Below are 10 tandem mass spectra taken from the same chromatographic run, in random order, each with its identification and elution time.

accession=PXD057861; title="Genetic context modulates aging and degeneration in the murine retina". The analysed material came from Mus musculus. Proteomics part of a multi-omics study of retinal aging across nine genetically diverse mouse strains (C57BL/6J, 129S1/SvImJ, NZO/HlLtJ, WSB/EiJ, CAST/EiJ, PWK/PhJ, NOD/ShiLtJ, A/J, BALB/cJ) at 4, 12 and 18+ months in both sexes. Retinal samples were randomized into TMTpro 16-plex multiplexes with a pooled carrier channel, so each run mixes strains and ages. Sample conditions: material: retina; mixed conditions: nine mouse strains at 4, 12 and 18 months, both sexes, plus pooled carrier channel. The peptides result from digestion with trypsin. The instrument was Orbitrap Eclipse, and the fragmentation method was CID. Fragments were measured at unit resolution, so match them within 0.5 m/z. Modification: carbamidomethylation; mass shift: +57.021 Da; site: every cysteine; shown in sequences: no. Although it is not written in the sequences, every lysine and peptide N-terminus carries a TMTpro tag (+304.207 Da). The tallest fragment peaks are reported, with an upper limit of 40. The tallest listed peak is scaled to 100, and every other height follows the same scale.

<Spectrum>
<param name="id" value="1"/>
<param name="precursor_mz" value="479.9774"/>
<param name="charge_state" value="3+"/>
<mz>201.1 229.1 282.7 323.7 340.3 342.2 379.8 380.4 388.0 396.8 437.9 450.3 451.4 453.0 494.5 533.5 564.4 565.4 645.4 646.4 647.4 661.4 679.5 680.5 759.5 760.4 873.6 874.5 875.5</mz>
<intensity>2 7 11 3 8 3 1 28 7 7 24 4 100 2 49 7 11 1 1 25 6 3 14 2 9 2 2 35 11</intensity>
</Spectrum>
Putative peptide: EVLLDIK, 0.98
Peak assignments: y1 at 451.4, y2 at 564.4, y2^2 at 282.7, y3 at 679.5, y3^2 at 340.3, y4^2 at 396.8, b2 at 533.5, b3 at 646.4, b4 at 759.5, b4^2 at 380.4, b5 at 874.5, b5^2 at 437.9, b6^2 at 494.5, y3-H2O at 661.4, y2 13C at 565.4, b3 13C at 647.4, y3 13C at 680.5, b4 13C at 760.4, b5 13C at 875.5
Elution time: 93.3 minutes

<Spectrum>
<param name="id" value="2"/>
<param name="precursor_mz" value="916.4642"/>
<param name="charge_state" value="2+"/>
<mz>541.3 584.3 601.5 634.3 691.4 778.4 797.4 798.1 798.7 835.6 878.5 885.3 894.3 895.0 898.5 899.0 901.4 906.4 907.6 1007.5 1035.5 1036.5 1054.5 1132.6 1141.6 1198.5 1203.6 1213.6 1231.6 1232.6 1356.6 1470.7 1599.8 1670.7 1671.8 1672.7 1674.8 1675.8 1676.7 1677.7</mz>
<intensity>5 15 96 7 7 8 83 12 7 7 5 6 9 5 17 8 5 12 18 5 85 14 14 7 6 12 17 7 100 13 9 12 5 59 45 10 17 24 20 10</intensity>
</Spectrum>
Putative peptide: GGGGTGSGAEPVPGASNR, 0.99
Peak assignments: y6 at 601.5, y8 at 797.4, y11 at 1054.5, y12 at 1141.6, y13 at 1198.5, y15 at 1356.6, y17 at 1470.7, b5 at 634.3, b6 at 691.4, b7 at 778.4, b8 at 835.6, b9 at 906.4, b10 at 1035.5, b11 at 1132.6, b12 at 1231.6, y6-NH3 at 584.3, b12-H2O at 1213.6, a9 at 878.5, a10 at 1007.5, a12 at 1203.6, precursor-H2O^2 at 907.6, b12 13C at 1232.6
Elution time: 34.5 minutes

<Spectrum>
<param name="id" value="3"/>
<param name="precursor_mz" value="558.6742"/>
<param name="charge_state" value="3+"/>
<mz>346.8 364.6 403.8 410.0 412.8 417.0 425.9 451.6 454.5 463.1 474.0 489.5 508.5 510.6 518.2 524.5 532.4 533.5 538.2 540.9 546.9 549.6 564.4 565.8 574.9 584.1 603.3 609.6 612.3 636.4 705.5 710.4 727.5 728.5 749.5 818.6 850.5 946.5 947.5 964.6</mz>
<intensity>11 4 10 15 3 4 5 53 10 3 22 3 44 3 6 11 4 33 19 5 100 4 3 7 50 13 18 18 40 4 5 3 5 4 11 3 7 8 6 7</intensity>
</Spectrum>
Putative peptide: LAFLTNTTGK, 0.99
Peak assignments: y1 at 451.6, y2 at 508.5, y3 at 609.6, y4 at 710.4, y5^2 at 412.8, b2 at 489.5, b3 at 636.4, b4 at 749.5, b5 at 850.5, b5^2 at 425.9, b6 at 964.6, b7^2 at 533.5, b8^2 at 584.1, b9^2 at 612.3, y5-H2O^2 at 403.8, y6-H2O^2 at 454.5, b5-H2O^2 at 417.0, b6-H2O^2 at 474.0, b7-H2O^2 at 524.5, b8-H2O^2 at 574.9, b9-H2O^2 at 603.3
Elution time: 94.9 minutes

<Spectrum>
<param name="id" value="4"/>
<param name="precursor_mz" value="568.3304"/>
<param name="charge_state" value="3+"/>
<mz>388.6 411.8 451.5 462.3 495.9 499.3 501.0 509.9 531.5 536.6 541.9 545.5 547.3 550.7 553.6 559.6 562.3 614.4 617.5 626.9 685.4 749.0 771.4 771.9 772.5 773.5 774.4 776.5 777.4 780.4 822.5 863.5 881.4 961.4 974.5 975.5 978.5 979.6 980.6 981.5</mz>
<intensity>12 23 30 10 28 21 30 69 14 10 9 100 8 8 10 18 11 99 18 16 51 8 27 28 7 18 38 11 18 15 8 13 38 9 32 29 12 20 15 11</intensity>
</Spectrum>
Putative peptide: AQLYTHAYK, 0.99
Peak assignments: y1 at 451.5, y2 at 614.4, y3 at 685.4, y4 at 822.5, y4^2 at 411.8, y5^2 at 462.3, b3 at 617.5, b4 at 780.4, b5 at 881.4, b6^2 at 509.9, b7^2 at 545.5, b8^2 at 626.9, b5-H2O at 863.5, b6-H2O^2 at 501.0
Elution time: 52.0 minutes

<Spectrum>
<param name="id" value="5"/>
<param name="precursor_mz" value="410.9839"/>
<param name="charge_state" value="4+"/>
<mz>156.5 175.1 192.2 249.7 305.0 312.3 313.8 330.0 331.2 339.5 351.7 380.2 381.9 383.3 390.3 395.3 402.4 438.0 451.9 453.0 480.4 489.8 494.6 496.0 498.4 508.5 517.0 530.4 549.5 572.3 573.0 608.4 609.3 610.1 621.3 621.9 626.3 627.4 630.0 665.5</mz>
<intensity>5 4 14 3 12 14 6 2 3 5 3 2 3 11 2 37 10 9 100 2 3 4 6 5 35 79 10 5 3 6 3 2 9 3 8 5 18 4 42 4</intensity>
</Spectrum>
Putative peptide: RAEQLLQDAHR, 0.99
Peak assignments: y1 at 175.1, y2 at 312.3, y3 at 383.3, y3^2 at 192.2, y4 at 498.4, y4^2 at 249.7, y5 at 626.3, y5^2 at 313.8, b3^2 at 331.2, b4^2 at 395.3, b5^2 at 451.9, b6^2 at 508.5, b8^2 at 630.0, b9^2 at 665.5, y5-H2O at 608.4, y5-NH3 at 609.3, b8-H2O^2 or b8-NH3^2 at 621.3, y5 13C at 627.4
Elution time: 40.0 minutes

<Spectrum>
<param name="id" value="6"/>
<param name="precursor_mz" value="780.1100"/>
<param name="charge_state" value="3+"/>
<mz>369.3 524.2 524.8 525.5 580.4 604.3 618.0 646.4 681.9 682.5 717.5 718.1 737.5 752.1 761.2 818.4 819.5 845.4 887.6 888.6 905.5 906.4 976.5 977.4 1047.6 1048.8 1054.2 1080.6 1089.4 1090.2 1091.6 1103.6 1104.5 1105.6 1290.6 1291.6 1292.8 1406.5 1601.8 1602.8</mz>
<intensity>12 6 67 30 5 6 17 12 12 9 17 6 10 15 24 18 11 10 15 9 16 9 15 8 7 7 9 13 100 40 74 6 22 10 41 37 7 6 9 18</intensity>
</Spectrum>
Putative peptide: KPVDWGAASPAIQSFR, 0.99
Peak assignments: y7 at 818.4, y8 at 905.5, y9 at 976.5, y10 at 1047.6, y10^2 at 524.2, y11 at 1104.5, y12 at 1290.6, y15 at 1601.8, b1 at 737.5, b1^2 at 369.3, b5^2 at 618.0, b7^2 at 681.9, b8^2 at 717.5, b9^2 at 761.2, b11^2 at 845.4, b9-H2O^2 at 752.1, y7 13C at 819.5, y8 13C at 906.4, y9 13C at 977.4, y11 13C at 1105.6, y12 13C at 1291.6
Elution time: 83.3 minutes

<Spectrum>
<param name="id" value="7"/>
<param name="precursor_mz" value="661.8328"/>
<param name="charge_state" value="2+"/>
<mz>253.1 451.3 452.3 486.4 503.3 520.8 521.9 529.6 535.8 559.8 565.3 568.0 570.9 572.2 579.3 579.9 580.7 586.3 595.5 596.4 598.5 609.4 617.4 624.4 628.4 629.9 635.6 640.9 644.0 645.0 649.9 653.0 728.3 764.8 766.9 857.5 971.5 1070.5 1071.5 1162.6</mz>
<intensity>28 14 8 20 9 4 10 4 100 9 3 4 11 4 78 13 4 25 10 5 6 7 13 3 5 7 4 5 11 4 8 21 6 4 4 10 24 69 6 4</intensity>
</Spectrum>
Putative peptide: FFEENVSF, 0.99
Peak assignments: y2 at 253.1, y5 at 595.5, b1 at 452.3, b3 at 728.3, b4 at 857.5, b5 at 971.5, b6 at 1070.5, precursor-H2O^2 at 653.0, y5 13C at 596.4, b6 13C at 1071.5
Elution time: 122.4 minutes

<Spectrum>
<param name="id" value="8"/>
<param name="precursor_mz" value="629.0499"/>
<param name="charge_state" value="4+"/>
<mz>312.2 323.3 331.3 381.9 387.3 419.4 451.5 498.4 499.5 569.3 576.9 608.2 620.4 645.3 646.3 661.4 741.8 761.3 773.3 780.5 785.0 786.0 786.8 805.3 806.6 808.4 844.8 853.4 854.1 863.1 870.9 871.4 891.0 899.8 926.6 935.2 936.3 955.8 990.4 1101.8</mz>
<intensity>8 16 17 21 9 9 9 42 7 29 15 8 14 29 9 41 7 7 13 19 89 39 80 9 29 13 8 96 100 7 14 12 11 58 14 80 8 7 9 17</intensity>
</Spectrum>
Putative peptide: NANGFPYREEEEGAFGEHR, 0.99
Peak assignments: y2 at 312.2, y4 at 498.4, y5 at 645.3, y5^2 at 323.3, y7 at 773.3, y7^2 at 387.3, y13^2 at 805.3, y14^2 at 853.4, y14^3 at 569.3, y16^2 at 955.8, b1 at 419.4, b4 at 661.4, b4^2 at 331.3, b5 at 808.4, b10^2 at 741.8, b11^2 at 806.6, b12^2 at 870.9, b13^2 at 899.8, b14^2 at 935.2, b17^2 at 1101.8, a5 or b18^3 at 780.5, y4 13C at 499.5, y5 13C at 646.3
Elution time: 53.3 minutes

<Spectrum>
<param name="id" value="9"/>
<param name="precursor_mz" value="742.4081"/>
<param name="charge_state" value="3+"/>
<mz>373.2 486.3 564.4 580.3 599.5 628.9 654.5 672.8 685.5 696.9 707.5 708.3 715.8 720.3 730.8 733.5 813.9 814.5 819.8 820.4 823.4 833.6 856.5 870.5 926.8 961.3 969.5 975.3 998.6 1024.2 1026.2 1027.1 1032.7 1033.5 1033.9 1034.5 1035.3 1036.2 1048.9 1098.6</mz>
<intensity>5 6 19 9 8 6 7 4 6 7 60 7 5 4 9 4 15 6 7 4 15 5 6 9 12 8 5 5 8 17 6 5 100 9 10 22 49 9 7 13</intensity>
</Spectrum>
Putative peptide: CDKDEIQEILPTR, 0.99
Peak assignments: y3 at 373.2, y4 at 486.3, y5 at 599.5, y7 at 856.5, y8 at 969.5, y9 at 1098.6, y11^2 at 823.4, b2 at 580.3, b4^2 at 564.4, b5^2 at 628.9, b6^2 at 685.5, b8^2 at 813.9, b9^2 at 870.5, b10^2 at 926.8, b12^2 at 1026.2
Elution time: 76.7 minutes

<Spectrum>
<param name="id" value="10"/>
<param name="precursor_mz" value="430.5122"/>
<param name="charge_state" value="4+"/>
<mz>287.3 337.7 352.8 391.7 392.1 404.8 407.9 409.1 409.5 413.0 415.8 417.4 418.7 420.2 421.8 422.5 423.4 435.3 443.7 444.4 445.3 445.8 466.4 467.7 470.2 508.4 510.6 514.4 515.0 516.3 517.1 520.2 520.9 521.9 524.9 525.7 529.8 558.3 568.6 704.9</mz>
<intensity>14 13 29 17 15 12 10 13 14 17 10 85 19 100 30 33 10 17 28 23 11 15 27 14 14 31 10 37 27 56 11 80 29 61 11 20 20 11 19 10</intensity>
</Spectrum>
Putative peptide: RGRPDEKPR, 0.90
Peak assignments: y4^2 at 417.4, y8^3 at 420.2, b3^2 at 337.7, b5^2 at 443.7, b6^2 at 508.4
Elution time: 23.0 minutes